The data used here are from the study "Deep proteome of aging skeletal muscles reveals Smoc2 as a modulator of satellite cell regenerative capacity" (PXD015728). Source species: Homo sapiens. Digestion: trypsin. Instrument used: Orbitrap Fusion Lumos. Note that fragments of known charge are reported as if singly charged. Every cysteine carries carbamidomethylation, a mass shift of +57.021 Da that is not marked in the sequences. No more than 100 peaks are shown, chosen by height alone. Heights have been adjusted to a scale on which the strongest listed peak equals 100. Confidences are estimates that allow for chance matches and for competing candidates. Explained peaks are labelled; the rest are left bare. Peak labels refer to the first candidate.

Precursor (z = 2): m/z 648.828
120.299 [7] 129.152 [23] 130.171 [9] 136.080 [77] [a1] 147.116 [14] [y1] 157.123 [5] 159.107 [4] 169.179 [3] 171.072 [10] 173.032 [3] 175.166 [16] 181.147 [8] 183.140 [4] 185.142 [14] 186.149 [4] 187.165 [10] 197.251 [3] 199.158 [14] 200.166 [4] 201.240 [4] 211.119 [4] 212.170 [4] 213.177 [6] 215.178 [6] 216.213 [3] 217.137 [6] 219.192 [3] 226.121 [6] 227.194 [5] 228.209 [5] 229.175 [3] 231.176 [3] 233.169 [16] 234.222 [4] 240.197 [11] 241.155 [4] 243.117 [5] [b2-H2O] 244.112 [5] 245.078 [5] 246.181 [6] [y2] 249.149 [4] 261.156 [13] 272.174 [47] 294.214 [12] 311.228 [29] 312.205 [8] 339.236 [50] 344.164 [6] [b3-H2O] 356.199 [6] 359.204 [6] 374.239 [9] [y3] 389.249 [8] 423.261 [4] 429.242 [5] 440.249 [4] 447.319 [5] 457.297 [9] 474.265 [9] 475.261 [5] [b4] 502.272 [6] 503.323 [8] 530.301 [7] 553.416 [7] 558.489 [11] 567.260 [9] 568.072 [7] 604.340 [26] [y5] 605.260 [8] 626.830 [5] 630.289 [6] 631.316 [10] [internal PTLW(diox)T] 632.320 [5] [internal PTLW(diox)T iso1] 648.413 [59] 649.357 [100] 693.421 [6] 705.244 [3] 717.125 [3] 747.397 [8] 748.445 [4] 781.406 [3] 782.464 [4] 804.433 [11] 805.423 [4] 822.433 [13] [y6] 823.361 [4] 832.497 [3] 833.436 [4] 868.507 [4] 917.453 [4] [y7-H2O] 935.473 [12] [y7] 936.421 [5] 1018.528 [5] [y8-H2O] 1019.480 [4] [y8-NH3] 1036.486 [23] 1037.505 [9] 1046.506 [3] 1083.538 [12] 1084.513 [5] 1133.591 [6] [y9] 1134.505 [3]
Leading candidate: YPTLW(diox)TEQVK 0.75; or anything else 0.25
Neutral mass: 1295.641 Da